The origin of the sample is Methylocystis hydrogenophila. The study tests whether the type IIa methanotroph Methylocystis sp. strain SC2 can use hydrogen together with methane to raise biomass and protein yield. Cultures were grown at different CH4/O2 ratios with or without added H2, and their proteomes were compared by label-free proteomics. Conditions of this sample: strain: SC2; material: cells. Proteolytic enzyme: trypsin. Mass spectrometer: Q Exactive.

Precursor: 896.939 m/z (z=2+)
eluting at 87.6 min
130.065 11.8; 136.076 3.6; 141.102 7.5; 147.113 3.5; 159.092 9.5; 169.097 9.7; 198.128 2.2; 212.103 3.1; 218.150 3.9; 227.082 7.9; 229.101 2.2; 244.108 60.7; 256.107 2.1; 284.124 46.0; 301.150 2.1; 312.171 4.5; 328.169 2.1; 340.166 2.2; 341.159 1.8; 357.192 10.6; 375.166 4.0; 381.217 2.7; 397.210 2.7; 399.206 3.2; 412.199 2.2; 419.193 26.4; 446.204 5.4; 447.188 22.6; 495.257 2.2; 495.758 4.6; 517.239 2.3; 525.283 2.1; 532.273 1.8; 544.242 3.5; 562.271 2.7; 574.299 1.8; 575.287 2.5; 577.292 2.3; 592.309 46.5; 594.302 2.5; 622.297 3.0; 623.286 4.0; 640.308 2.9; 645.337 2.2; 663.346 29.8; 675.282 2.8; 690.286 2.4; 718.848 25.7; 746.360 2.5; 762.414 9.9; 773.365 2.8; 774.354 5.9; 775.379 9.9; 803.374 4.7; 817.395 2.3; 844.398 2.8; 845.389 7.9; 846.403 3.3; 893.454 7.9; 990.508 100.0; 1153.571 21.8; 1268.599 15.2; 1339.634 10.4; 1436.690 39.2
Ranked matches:
1) WGLPADYPMVAPNYAK: 99%
Modifications: none; Calculated monoisotopic mass: 1791.8654 Da; Explained intensity: 83%; Bonds covered: 14 of 15; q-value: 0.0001; Measured neutral mass: 1791.863 Da; Residues the ladder does not order: W1-G2
Peak labels:
y1: 147.113
y2: 218.150
y3: 381.217
y4: 495.257
y5: 592.309
y6: 663.346
y7: 762.414
y8: 893.454
y9: 990.508
y9^2+: 495.758
y10: 1153.571
y10^2+: 577.292
y11: 1268.599
y12: 1339.634
y13: 1436.690
y13^2+: 718.848
b2: 244.108
b3: 357.192
b5: 525.283
b6: 640.308
b7: 803.374
y5-17: 575.287
b6-18: 622.297
a7: 775.379
int PA-28: 141.102
int PA: 169.097
int PN: 212.103
int PM: 229.101
int PAD: 284.124
int PMV: 328.169
int PNY: 375.166
int LPAD: 397.210
int PMVA: 399.206
int APNY: 446.204
int PADY: 447.188
int PADYP: 544.242
int PADYPM: 675.282
immonium Y: 136.076
immonium W: 159.092